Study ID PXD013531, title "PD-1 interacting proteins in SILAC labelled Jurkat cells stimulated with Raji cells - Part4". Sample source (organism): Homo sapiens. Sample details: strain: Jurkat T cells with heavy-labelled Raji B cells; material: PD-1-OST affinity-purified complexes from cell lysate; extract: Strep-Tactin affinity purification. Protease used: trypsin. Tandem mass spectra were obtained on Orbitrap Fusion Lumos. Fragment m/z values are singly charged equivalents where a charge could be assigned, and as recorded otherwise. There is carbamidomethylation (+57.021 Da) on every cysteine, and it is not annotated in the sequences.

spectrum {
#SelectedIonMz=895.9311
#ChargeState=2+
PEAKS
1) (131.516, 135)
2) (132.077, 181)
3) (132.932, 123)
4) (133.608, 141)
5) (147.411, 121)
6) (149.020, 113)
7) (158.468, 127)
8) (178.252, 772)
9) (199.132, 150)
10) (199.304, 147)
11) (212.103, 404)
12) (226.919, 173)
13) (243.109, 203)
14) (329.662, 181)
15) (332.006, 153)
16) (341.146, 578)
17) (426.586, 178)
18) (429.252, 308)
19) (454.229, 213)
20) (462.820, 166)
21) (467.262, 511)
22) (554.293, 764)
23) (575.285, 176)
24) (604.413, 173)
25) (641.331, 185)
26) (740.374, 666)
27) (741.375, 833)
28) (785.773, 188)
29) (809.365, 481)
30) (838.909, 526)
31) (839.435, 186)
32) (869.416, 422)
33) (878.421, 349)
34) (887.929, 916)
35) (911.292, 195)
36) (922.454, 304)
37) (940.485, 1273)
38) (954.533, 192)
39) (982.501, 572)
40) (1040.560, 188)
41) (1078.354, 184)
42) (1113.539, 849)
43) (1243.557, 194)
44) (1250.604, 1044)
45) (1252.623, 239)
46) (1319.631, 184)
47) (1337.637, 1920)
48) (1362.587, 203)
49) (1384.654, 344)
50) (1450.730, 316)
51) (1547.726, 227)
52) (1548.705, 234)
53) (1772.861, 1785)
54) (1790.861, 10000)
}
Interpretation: NPEISHMLNNPDIMR(+10), probability 0.99
Elemental formula: C68[13C]6H121N19[15N]4O24S2 | Mass error: -0.1 ppm | Bond coverage: 10 of 14 | Source protein: Ubiquilin-1 (UBQLN1, Q9UMX0) | Taxon: Homo sapiens | Order taken from the database: P11-D12, I13-R15
Ions assigned: [(212.103, "b2"), (341.146, "b3"), (429.252, "y3"), (454.229, "b4"), (641.331, "y5"), (809.365, "b7"), (838.909, "y14++"), (869.416, "y7"), (922.454, "b8"), (982.501, "y8"), (1113.539, "y9"), (1250.604, "y10"), (1319.631, "y11-H2O"), (1337.637, "y11"), (1450.730, "y12"), (1790.861, "precursor")]